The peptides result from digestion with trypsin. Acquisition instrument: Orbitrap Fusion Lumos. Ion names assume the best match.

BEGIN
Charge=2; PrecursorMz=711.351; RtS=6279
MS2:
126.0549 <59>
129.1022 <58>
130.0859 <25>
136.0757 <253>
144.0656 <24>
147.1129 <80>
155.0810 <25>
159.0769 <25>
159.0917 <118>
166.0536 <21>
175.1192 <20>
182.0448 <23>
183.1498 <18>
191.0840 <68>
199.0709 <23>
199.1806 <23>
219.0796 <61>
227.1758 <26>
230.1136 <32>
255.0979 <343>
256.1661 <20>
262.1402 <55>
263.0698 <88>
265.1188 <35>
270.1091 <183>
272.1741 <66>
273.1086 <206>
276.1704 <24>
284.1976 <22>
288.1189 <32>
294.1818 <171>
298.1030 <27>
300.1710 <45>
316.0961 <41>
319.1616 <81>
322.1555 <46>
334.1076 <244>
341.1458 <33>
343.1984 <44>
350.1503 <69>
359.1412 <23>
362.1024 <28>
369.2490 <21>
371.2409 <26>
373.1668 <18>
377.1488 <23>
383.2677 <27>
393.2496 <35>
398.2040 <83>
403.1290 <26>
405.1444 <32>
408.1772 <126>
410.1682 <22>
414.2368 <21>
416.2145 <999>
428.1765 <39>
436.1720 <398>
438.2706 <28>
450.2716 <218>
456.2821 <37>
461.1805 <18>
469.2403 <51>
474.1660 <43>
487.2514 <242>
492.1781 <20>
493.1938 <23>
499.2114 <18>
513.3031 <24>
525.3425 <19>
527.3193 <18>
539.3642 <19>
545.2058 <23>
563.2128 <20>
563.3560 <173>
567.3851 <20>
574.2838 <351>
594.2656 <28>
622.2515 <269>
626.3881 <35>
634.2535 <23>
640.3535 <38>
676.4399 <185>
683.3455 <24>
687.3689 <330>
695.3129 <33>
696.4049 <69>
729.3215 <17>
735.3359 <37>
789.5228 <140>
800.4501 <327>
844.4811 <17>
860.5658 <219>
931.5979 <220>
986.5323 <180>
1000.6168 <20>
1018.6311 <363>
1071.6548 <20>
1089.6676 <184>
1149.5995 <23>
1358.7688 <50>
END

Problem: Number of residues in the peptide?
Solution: Its length is 12 residues.

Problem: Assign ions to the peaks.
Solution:
147.1129,y1
262.1402,y2
319.1616,y3
416.2145,y4
487.2514,y5
574.2838,y6
687.3689,y7
800.4501,y8
986.5323,y9
1149.5995,y10
144.0656,b1
273.1086,b2
436.1720,b3
622.2515,b4
735.3359,b5
129.1022,y1-H2O
130.0859,y1-NH3
398.2040,y4-H2O
469.2403,y5-H2O
255.0979,b2-H2O
408.1772,a3
155.0810,internal PG
159.0769,internal SA
199.1806,internal LI-CO
227.1758,internal LI
270.1091,internal PGD
272.1741,internal WL-CO
300.1710,internal WL
322.1555,internal YW-CO
341.1458,internal APGD
350.1503,internal YW
136.0757,immonium Y
159.0917,immonium W

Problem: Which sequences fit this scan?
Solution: (+42.01)-TEYWLISAPGDK 99%
Likely interfering peptide: ADM(+15.99)ASAAILLGVFK (2+), giving y2 294.1818, b3 334.1076, y3 393.2496, b4 405.1444, y4 450.2716, b5 492.1781, b6 563.2128, y5 563.3560, b7 634.2535, y6 676.4399, y7 789.5228, y8 860.5658, y9 931.5979, y10 1018.6311, y11 1089.6676